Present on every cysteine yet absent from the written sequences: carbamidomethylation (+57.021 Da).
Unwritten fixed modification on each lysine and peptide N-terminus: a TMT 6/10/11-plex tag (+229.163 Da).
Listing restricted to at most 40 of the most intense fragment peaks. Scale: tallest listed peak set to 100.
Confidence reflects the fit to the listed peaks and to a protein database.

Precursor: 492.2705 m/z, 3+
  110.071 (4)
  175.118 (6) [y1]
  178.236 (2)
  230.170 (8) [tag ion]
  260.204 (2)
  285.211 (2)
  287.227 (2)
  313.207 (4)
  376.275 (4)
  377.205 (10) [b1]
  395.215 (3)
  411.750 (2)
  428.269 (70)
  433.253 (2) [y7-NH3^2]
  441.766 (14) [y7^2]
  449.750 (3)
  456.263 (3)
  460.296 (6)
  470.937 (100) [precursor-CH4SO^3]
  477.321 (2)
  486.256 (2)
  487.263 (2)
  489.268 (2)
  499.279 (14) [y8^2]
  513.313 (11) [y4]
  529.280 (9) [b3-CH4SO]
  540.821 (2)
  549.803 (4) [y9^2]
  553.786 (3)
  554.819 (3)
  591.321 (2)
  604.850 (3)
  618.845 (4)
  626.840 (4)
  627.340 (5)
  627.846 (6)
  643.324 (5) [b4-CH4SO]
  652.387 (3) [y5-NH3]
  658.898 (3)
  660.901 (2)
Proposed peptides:
1. M[+15.9949]TDNVRPLQR (confidence 99%)
Monoisotopic mass: 1473.7925 Da | Intensity explained: 55% | Bonds covered: 5 of 9 | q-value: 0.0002 | Species: Felis catus | Observed mass: 1473.790 Da

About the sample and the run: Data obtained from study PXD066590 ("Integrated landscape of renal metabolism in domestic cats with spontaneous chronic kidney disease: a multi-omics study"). Species of origin: Felis catus. Conditions of this sample: material: kidney cortex. Proteolysis: trypsin. The measurements were made on Orbitrap Fusion Lumos.